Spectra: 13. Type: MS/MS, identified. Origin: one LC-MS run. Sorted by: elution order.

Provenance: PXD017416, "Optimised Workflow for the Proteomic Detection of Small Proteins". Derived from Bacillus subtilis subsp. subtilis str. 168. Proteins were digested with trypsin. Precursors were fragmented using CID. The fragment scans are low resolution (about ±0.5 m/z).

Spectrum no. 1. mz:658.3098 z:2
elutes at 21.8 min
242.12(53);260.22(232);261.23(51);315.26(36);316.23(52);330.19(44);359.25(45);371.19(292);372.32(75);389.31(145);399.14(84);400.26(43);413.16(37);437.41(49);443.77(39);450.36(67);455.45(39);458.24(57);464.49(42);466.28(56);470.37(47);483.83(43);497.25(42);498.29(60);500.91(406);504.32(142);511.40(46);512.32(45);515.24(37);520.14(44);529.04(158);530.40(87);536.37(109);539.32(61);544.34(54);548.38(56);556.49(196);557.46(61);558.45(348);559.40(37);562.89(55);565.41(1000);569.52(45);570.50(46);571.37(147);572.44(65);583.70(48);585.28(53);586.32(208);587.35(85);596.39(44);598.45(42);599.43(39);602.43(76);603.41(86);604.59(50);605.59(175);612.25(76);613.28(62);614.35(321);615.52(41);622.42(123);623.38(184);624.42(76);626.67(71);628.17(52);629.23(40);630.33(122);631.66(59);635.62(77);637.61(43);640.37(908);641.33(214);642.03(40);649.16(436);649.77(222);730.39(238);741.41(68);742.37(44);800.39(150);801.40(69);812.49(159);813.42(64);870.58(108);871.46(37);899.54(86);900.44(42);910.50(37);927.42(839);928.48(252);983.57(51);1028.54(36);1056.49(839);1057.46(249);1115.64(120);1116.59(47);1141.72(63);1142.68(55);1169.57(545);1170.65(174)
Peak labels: [(260.22, "y2"), (389.31, "y3"), (504.32, "y4"), (730.39, "y6"), (500.91, "y8^2"), (565.41, "y9^2"), (316.23, "b3"), (586.32, "b5"), (812.49, "b7"), (927.42, "b8"), (1056.49, "b9"), (1169.57, "b10"), (371.19, "y3-18"), (983.57, "y8-17"), (556.49, "y9-18^2"), (413.16, "b4-17"), (910.50, "b8-17"), (649.16, "parent-18^2"), (587.35, "b5 iso1"), (813.42, "b7 iso1"), (928.48, "b8 iso1"), (1057.46, "b9 iso1"), (1170.65, "b10 iso1")]
Assignment: ADENRPEDEIK
How sure: very high
Calculated monoisotopic mass: 1314.6052 Da
Explained intensity: 50%

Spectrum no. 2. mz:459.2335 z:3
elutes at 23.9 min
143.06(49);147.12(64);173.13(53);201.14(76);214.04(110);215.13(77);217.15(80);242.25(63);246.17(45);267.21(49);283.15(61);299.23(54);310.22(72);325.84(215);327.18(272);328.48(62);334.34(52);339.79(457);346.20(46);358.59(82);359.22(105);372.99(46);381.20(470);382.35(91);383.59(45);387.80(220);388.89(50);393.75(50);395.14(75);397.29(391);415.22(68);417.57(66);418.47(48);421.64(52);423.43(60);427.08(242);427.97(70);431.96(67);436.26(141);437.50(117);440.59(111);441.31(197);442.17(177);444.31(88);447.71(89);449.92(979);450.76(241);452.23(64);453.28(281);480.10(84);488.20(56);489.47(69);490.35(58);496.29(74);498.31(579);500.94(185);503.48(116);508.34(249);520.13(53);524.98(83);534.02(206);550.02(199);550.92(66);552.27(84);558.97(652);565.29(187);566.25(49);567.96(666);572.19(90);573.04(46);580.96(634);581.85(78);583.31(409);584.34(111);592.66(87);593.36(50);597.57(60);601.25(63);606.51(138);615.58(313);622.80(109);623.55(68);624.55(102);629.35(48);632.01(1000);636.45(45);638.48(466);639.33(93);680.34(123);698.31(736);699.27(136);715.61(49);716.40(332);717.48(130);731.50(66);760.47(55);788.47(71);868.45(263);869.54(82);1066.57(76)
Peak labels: [(147.12, "y1"), (310.22, "y2"), (381.20, "y3"), (496.29, "y4"), (583.31, "y5"), (698.31, "y6"), (868.45, "y8"), (503.48, "y9^2"), (567.96, "y10^2"), (632.01, "y11^2"), (242.25, "b2"), (508.34, "b4"), (339.79, "b6^2"), (397.29, "b7^2"), (498.31, "b9^2"), (1066.57, "b10"), (534.02, "b10^2"), (615.58, "b11^2"), (680.34, "y6-18"), (558.97, "y10-18^2"), (622.80, "y11-18^2"), (524.98, "b10-18^2"), (606.51, "b11-18^2"), (565.29, "b5 or y5-18"), (453.28, "parent-18^3"), (382.35, "y3 iso1"), (584.34, "y5 iso1"), (699.27, "y6 iso1"), (869.54, "y8 iso1")]
Assignment: LKEHGLDSDAYK
How sure: very high
Calculated monoisotopic mass: 1374.6779 Da
Explained intensity: 49%

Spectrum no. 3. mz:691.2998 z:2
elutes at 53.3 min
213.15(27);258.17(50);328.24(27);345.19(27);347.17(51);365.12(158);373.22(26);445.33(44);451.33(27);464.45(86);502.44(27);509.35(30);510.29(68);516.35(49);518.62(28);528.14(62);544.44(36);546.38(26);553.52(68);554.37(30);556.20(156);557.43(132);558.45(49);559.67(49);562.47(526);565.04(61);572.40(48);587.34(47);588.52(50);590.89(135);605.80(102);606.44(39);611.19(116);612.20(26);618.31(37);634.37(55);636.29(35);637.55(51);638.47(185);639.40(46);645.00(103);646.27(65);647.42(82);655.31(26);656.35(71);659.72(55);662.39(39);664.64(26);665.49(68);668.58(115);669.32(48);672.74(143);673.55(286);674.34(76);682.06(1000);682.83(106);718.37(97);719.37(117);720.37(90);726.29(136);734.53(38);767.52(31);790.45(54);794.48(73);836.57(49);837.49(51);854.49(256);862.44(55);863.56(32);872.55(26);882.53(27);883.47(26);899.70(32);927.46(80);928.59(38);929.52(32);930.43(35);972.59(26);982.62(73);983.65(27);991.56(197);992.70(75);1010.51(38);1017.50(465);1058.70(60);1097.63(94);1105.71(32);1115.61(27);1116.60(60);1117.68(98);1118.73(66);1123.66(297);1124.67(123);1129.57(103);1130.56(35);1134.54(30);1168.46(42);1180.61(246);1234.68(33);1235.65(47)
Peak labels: [(611.19, "y5"), (726.29, "y6"), (854.49, "y7"), (1017.50, "y8"), (1180.61, "y9"), (590.89, "y9^2"), (365.12, "b3"), (528.14, "b4"), (656.35, "b5"), (1134.54, "b9"), (347.17, "b3-18"), (682.06, "parent-18^2"), (612.20, "y5 iso1")]
Assignment: NSYYQDTDFTK
How sure: very high
Calculated monoisotopic mass: 1380.5834 Da
Explained intensity: 31%

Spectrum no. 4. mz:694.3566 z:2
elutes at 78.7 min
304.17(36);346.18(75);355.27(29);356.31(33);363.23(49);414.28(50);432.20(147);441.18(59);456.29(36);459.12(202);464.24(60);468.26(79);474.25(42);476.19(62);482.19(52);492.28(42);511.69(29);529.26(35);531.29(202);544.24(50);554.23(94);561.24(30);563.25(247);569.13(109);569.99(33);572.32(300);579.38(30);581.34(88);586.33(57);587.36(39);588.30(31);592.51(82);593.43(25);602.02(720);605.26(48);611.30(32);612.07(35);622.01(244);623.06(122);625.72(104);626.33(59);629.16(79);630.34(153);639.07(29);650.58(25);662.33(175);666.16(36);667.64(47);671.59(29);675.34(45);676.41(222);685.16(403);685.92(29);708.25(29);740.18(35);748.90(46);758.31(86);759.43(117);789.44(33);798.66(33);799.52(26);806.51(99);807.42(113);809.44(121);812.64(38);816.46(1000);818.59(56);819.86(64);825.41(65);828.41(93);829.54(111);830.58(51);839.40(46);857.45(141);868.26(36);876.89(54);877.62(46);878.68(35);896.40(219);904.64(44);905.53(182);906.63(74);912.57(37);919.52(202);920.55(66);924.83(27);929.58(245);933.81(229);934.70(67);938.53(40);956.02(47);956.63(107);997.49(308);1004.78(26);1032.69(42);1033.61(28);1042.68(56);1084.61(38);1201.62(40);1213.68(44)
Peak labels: [(304.17, "y2"), (432.20, "y3"), (531.29, "y4"), (630.34, "y5"), (759.43, "y6"), (816.46, "y7"), (929.58, "y8"), (1042.68, "y9"), (346.18, "b3"), (459.12, "b4"), (572.32, "b5"), (758.31, "b7"), (857.45, "b8"), (956.63, "b9"), (1084.61, "b10"), (1213.68, "b11"), (414.28, "y3-18"), (441.18, "b4-18"), (554.23, "b5-18"), (611.30, "b6-18"), (839.40, "b8-18"), (938.53, "b9-18"), (544.24, "a5"), (685.16, "parent-18^2")]
Assignment: SEELIGEVVQER
How sure: very high
Calculated monoisotopic mass: 1386.6991 Da
Explained intensity: 38%

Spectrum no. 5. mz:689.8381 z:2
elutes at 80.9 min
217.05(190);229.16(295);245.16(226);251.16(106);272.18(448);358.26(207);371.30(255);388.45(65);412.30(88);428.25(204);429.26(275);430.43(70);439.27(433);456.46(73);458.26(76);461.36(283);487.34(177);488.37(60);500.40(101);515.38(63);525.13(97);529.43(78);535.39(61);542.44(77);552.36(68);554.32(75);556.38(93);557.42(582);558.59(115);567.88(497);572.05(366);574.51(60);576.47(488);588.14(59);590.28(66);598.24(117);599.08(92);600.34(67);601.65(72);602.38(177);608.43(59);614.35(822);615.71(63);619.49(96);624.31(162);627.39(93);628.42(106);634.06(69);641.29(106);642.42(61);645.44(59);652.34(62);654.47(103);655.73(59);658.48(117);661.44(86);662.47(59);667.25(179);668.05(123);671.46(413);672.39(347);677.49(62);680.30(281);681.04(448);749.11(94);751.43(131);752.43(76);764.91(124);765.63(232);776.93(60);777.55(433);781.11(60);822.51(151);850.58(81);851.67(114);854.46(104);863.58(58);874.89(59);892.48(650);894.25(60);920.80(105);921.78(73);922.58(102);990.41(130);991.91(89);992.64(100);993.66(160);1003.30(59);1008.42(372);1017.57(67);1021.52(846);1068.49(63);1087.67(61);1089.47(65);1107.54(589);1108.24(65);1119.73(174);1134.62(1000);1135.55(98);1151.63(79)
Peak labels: [(272.18, "y2"), (371.30, "y3"), (500.40, "y4"), (557.42, "y5"), (614.35, "y6"), (777.55, "y7"), (892.48, "y8"), (1021.52, "y9"), (1134.62, "y10"), (567.88, "y10^2"), (245.16, "b2"), (358.26, "b3"), (487.34, "b4"), (602.38, "b5"), (822.51, "b7"), (1008.42, "b9"), (1107.54, "b10"), (990.41, "b9-18"), (1089.47, "b10-18"), (681.04, "parent-18^2"), (488.37, "b4 iso1"), (558.59, "y5 iso1"), (1135.55, "y10 iso1")]
Assignment: MIIEDYGGEVPR
How sure: very high
Calculated monoisotopic mass: 1377.6599 Da
Explained intensity: 47%

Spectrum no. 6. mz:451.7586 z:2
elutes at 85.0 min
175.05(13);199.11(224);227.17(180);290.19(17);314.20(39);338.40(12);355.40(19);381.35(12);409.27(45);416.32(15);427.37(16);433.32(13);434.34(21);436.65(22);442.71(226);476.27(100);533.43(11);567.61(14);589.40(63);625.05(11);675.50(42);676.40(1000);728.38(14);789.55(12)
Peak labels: [(290.19, "y2"), (476.27, "y3"), (589.40, "y4"), (676.40, "y5"), (227.17, "b2"), (314.20, "b3"), (427.37, "b4"), (409.27, "b4-18"), (199.11, "a2"), (442.71, "parent-18^2")]
Assignment: LISIWDR
How sure: very high
Calculated monoisotopic mass: 901.5022 Da
Explained intensity: 89%

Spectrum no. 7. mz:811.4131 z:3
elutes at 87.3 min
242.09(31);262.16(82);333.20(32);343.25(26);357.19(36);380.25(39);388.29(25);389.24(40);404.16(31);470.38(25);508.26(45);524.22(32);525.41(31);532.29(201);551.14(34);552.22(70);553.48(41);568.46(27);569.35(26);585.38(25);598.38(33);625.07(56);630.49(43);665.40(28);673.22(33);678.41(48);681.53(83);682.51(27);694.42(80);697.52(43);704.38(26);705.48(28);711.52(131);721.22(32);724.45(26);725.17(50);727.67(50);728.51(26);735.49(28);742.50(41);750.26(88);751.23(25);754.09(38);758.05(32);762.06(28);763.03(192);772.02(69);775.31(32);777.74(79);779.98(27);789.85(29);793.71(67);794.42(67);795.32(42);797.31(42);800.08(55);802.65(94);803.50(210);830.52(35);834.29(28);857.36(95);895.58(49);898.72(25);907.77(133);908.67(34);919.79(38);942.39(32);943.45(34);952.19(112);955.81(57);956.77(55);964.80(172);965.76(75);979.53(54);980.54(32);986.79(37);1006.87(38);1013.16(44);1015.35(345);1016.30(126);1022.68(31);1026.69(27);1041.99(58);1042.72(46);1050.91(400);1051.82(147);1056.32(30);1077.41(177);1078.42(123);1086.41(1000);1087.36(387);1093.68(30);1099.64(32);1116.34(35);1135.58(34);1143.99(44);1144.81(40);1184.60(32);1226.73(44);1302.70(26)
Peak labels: [(979.53, "y9"), (1135.58, "y10"), (681.53, "y12^2"), (750.26, "y13^2"), (857.36, "y15^2"), (907.77, "y16^2"), (964.80, "y17^2"), (1015.35, "y18^2"), (1050.91, "y19^2"), (333.20, "b3"), (404.16, "b4"), (1184.60, "b11"), (763.03, "b21^3"), (694.42, "y6-18"), (803.50, "b8-18"), (262.16, "y2 or b2"), (1086.41, "y20^2 or b20^2"), (980.54, "y9 iso1")]
Assignment: TC(cam)AATNTTLHLIRPLGFSTDDK
How sure: very high
Calculated monoisotopic mass: 2431.2166 Da
Explained intensity: 42%

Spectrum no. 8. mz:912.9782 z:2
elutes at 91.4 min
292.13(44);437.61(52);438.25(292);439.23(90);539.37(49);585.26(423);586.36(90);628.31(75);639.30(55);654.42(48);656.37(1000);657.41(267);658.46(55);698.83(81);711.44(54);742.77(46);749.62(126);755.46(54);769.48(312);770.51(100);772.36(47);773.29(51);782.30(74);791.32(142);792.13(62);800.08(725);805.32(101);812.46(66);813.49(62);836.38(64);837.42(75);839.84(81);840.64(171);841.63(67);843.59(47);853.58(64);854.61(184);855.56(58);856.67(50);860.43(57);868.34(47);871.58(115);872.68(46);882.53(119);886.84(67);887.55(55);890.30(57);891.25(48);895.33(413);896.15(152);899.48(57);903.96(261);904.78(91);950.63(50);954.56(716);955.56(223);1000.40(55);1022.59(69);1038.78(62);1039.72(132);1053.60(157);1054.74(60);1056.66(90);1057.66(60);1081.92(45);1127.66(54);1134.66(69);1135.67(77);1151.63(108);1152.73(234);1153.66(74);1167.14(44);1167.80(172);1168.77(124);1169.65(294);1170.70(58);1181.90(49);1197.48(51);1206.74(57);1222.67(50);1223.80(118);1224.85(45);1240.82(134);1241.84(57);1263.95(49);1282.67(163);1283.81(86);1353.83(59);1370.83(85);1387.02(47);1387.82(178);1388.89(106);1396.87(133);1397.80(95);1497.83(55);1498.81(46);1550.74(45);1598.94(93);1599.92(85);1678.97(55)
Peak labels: [(438.25, "y3"), (585.26, "y4"), (656.37, "y5"), (769.48, "y6"), (840.64, "y7"), (954.56, "y8"), (1053.60, "y9"), (1167.80, "y10"), (1282.67, "y11"), (1396.87, "y12"), (698.83, "y12^2"), (1497.83, "y13"), (749.62, "y13^2"), (1598.94, "y14"), (800.08, "y14^2"), (772.36, "b7"), (871.58, "b8"), (1056.66, "b10"), (1169.65, "b11"), (1240.82, "b12"), (1387.82, "b13"), (1550.74, "b14"), (1678.97, "b15"), (639.30, "y5-17"), (755.46, "b7-17"), (853.58, "b8-18"), (1151.63, "b11-18"), (1152.73, "b11-17"), (1222.67, "b12-18"), (1370.83, "b13-17"), (843.59, "a8"), (903.96, "parent-18^2"), (439.23, "y3 iso1"), (586.36, "y4 iso1"), (657.41, "y5 iso1"), (770.51, "y6 iso1"), (841.63, "y7 iso1"), (872.68, "b8 iso1"), (955.56, "y8 iso1"), (1054.74, "y9 iso1"), (1057.66, "b10 iso1"), (1153.66, "b11-17 iso1"), (1168.77, "y10 iso1"), (1170.70, "b11 iso1"), (1241.84, "b12 iso1"), (1283.81, "y11 iso1"), (1388.89, "b13 iso1"), (1397.80, "y12 iso1"), (1498.81, "y13 iso1"), (1599.92, "y14 iso1")]
Assignment: LITTNDNVNAIAFYQK
How sure: very high
Calculated monoisotopic mass: 1823.9418 Da
Explained intensity: 69%

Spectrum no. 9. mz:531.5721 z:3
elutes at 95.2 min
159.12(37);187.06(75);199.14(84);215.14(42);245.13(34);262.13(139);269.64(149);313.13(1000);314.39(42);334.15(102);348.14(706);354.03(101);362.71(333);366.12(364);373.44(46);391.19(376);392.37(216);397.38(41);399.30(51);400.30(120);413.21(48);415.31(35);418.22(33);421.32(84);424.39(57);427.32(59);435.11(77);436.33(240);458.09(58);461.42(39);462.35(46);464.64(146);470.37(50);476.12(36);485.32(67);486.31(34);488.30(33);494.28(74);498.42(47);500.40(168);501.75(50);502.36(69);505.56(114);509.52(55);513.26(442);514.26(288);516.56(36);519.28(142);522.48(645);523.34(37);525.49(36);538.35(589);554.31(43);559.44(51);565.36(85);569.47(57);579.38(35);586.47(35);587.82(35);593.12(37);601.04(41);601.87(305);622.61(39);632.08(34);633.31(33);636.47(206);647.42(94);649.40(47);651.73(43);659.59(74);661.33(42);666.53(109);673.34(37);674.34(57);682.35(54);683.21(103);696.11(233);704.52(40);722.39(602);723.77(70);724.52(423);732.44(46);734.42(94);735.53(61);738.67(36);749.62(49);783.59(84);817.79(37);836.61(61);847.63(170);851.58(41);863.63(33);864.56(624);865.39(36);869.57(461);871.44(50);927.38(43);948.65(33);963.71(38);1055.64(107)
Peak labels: [(262.13, "y2"), (391.19, "y3"), (538.35, "y4"), (269.64, "y4^2"), (724.52, "y5"), (362.71, "y5^2"), (871.44, "y6"), (436.33, "y6^2"), (502.36, "b4"), (559.44, "b5"), (722.39, "b6"), (869.57, "b7"), (1055.64, "b8"), (601.87, "b9^2"), (519.28, "b8-18^2"), (666.53, "b10^2 or y10-18^2"), (159.12, "immonium W")]
Assignment: KDEEGYFWFESR
How sure: very high
Calculated monoisotopic mass: 1591.6943 Da
Explained intensity: 32%

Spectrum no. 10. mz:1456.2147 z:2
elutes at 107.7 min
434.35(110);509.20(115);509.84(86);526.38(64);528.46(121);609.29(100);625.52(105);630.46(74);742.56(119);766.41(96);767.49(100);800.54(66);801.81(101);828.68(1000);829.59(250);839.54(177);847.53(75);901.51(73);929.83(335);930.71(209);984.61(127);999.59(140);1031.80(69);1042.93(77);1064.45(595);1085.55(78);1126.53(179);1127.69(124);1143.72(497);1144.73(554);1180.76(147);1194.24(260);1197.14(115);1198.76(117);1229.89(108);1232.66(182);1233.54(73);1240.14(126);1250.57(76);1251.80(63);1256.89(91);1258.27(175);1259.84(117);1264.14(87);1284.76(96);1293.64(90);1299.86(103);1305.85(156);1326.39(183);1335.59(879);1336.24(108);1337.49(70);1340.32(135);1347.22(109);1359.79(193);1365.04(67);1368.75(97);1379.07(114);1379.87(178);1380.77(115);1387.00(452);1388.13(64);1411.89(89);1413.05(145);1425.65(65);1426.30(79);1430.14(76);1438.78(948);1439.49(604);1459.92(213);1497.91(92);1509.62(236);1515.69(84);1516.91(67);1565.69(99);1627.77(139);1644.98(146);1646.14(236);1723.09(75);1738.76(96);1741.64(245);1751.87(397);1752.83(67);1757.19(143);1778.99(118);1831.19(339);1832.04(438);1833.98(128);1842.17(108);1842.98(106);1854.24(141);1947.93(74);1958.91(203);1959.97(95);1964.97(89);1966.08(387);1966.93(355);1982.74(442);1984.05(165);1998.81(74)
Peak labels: [(828.68, "y8"), (929.83, "y9"), (1042.93, "y10"), (1143.72, "y11"), (1387.00, "y14"), (1644.98, "y16"), (1831.19, "y17"), (1064.45, "y20^2"), (1258.27, "y23^2"), (1335.59, "y25^2"), (526.38, "b5"), (625.52, "b6"), (509.20, "b5-17"), (767.49, "b7-18"), (1250.57, "b11-17"), (1379.87, "b12-17"), (1565.69, "b14-17"), (1751.87, "b16-17"), (1964.97, "b18-18"), (1966.08, "b18-17"), (1368.75, "a12"), (1497.91, "y15-18 or a13"), (829.59, "y8 iso1"), (930.71, "y9 iso1"), (1380.77, "b12-17 iso1"), (1388.13, "y14 iso1"), (1752.83, "b16-17 iso1"), (1832.04, "y17 iso1"), (1966.93, "b18-17 iso1")]
Assignment: QNPGEVC(cam)PAKWEEGGETLTPSLDLVGK
How sure: very high
Calculated monoisotopic mass: 2910.4069 Da
Explained intensity: 42%

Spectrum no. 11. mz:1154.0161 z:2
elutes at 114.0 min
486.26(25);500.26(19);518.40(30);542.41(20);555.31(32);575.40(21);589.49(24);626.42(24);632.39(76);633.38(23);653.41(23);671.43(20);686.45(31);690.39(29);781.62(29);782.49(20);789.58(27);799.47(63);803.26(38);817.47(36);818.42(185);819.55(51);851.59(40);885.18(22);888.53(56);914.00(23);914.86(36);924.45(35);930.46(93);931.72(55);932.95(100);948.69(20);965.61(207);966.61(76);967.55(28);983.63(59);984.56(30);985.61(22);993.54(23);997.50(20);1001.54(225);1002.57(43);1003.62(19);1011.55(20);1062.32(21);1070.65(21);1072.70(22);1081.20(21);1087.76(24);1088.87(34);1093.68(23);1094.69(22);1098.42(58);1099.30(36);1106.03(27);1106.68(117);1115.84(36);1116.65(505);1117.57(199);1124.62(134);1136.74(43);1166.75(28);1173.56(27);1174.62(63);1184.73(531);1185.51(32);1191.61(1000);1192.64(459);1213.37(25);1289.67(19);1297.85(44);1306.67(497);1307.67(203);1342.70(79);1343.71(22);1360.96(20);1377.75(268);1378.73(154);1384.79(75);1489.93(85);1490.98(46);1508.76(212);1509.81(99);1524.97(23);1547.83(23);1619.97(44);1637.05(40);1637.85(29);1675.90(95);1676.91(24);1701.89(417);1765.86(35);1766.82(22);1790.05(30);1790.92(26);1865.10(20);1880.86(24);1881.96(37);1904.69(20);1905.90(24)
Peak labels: [(518.40, "y4"), (632.39, "y5"), (818.42, "y6"), (965.61, "y7"), (1191.61, "y9"), (1306.67, "y10"), (1377.75, "y11"), (1508.76, "y12"), (1765.86, "y14"), (1880.86, "y15"), (997.50, "y16^2"), (542.41, "b5"), (671.43, "b6"), (799.47, "b7"), (930.46, "b8"), (1001.54, "b9"), (1116.65, "b10"), (1342.70, "b12"), (1489.93, "b13"), (1675.90, "b14"), (500.26, "y4-18"), (1173.56, "y9-18"), (1174.62, "y9-17"), (1289.67, "y10-17"), (653.41, "b6-18"), (781.62, "b7-18"), (983.63, "b9-18"), (633.38, "y5 iso1"), (819.55, "y6 iso1"), (966.61, "y7 iso1"), (1002.57, "b9 iso1"), (1117.57, "b10 iso1"), (1192.64, "y9 iso1"), (1307.67, "y10 iso1"), (1343.71, "b12 iso1"), (1378.73, "y11 iso1"), (1490.98, "b13 iso1"), (1509.81, "y12 iso1"), (1676.91, "b14 iso1"), (1766.82, "y14 iso1")]
Assignment: IAELDEQMADPEFWNDQQK
How sure: very high
Calculated monoisotopic mass: 2306.0161 Da
Explained intensity: 65%

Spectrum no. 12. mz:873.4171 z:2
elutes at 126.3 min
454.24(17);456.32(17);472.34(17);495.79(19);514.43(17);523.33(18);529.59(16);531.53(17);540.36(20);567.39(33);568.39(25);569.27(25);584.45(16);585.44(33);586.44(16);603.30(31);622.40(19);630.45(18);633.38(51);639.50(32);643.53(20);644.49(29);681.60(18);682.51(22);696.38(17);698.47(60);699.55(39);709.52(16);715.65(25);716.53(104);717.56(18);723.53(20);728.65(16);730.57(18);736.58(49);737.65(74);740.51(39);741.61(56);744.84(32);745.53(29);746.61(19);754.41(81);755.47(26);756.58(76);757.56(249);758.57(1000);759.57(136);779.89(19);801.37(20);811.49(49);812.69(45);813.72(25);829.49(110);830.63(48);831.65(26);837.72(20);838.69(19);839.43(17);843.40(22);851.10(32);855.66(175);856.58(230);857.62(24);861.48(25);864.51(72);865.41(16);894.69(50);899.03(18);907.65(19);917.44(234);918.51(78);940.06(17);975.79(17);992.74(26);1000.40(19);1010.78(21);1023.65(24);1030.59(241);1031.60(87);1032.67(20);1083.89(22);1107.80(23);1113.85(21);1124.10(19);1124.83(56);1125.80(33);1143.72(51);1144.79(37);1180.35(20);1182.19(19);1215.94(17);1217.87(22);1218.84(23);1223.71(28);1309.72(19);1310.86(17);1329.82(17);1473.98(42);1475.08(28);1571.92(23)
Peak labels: [(639.50, "y5"), (754.41, "y6"), (917.44, "y7"), (1030.59, "y8"), (1143.72, "y9"), (603.30, "b6"), (829.49, "b8"), (1571.92, "b14"), (585.44, "b6-18"), (698.47, "b7-18"), (811.49, "b8-18"), (864.51, "parent-18^2"), (586.44, "b6-18 iso1"), (755.47, "y6 iso1"), (830.63, "b8 iso1"), (918.51, "y7 iso1"), (1031.60, "y8 iso1"), (1144.79, "y9 iso1")]
Assignment: DSLTDAIIYDSDYVR
How sure: very high
Calculated monoisotopic mass: 1744.8156 Da
Explained intensity: 25%

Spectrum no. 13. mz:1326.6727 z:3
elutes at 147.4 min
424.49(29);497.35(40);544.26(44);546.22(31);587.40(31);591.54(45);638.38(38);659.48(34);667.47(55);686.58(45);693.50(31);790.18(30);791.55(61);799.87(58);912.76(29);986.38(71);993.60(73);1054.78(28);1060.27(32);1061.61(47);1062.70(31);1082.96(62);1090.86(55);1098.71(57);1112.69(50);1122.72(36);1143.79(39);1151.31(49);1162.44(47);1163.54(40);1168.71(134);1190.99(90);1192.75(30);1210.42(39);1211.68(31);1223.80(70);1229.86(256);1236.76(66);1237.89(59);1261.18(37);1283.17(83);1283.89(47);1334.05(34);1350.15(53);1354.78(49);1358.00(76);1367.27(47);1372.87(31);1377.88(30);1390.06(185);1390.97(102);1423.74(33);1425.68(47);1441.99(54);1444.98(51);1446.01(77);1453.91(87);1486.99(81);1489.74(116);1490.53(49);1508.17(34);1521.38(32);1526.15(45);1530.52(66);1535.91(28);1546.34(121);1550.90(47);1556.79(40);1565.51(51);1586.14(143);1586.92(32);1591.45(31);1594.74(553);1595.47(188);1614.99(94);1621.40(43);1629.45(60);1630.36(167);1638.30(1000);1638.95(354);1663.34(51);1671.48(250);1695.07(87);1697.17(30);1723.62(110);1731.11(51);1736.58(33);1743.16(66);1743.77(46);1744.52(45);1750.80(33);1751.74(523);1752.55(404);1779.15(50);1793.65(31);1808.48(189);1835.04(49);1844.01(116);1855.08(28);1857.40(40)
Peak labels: [(1122.72, "y9"), (1236.76, "y10"), (1486.99, "y12"), (1614.99, "y13"), (1390.06, "y23^2"), (1453.91, "y24^2"), (1489.74, "y25^2"), (1594.74, "y27^2"), (1638.30, "y28^2"), (1751.74, "y31^2"), (591.54, "b6"), (791.55, "b8"), (1061.61, "b20^2"), (1671.48, "b30^2"), (686.58, "b7-18"), (1237.89, "y10 iso1")]
Assignment: YEAIGGISPLAQITEQQAHNLEQHLNEIQDEITFK
How sure: very high
Calculated monoisotopic mass: 3976.9807 Da
Explained intensity: 37%